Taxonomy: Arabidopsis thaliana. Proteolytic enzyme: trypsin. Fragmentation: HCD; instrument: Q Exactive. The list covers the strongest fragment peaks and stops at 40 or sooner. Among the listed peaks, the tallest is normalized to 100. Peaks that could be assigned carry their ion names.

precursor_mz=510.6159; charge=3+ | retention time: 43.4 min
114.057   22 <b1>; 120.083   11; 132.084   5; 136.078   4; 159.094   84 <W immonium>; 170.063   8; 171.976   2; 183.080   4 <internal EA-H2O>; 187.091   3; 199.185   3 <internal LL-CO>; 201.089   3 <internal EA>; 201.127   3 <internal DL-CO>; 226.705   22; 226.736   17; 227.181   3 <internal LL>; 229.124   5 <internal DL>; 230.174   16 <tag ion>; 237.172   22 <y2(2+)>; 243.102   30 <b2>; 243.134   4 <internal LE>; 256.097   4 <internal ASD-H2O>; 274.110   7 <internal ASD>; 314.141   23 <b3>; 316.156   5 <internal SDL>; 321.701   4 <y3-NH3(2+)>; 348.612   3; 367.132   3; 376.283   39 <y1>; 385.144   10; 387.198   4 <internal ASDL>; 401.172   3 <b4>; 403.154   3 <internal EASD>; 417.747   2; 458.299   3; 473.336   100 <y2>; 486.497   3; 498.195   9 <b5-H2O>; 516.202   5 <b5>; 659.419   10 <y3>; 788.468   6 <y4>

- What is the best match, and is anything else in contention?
  * [+42.0106]-AEASDLLEWPK[+229.1629] (99%)

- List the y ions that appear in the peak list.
  y1, y2, y3 and y4.

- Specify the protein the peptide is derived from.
  Lactoylglutathione lyase GLX1 (GLX1, O65398), residues 2 to 12; number of other genes with the same peptide: 2.

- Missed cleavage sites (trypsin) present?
  Zero missed sites.